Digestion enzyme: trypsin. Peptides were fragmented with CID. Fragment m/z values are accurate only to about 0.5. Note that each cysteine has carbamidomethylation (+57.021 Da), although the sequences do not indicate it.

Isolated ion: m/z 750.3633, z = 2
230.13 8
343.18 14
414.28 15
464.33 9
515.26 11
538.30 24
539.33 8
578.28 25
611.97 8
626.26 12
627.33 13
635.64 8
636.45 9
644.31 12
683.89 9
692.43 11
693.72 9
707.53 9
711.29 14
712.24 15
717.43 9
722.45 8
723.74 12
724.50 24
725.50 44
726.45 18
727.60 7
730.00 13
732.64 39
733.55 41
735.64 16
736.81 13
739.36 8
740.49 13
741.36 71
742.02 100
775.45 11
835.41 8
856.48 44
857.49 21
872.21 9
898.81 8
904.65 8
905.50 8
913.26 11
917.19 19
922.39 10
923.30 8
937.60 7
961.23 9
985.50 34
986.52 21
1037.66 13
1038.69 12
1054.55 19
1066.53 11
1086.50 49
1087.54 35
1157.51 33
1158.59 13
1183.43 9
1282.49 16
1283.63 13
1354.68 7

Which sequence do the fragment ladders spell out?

Precursor m/z = 750.3633, charge = 2+, neutral mass = 1498.712 Da.

The y ions, taken from the C-terminus, build up from water plus a proton (19.018):
y? 464.33: +445.31 = a gap of unknown composition
y? 578.28: +113.95 = N
y? 725.50: +147.22 = F
y? 856.48: +130.98 = M
y? 985.50: +129.02 = E
y? 1086.50: +101.00 = T
y? 1157.51: +71.01 = A
Subtracting the last y ion from MH+: 342.21 = perhaps R + W (order unknown)

b ions in order from the N-terminus, measured from a proton (1.007):
b2 230.13: +229.12 = perhaps D + N, or K/Q + T (order unknown)
b3 343.18: +113.05 = L/I
b4 414.28: +71.10 = A
b5 515.26: +100.98 = T
b6 644.31: +129.05 = E
b7 775.45: +131.14 = M
b8 922.39: +146.94 = F
b10 1183.43: +261.04 = perhaps C(+57.02) + T, or F + N, or M(+15.99) + N (order unknown)
b11 1282.49: +99.06 = V
The last b ion falls 199.22 short of MH+ minus water, which corresponds to perhaps A + K/Q (order unknown)

b 1183.43 plus y 464.33 differs from the neutral mass plus two protons by 147.03 = F

Reading, N- to C-terminus: (229.12 Da)LATEMFNFV(199.22 Da) (unresolved stretches are given as masses). Any L could be I.

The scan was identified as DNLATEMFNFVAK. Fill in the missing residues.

Gap 229.12 -> DN (229.070)
Gap 199.22 -> AK (199.132)
Peptide mass: 1498.713 Da (calculated).

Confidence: very strong
Ions assigned:
b2 230.13
b3 343.18
b4 414.28
y4 464.33
b5 515.26
y5 578.28
b6-H2O 626.26
b6 644.31
y6 725.50
y6 isotope 726.45
precursor-H2O^2 741.36
b7 775.45
y7 856.48
y7 isotope 857.49
b8 922.39
y8 985.50
y8 isotope 986.52
y9 1086.50
y9 isotope 1087.54
y10 1157.51
y10 isotope 1158.59
b10 1183.43
b11 1282.49
b11 isotope 1283.63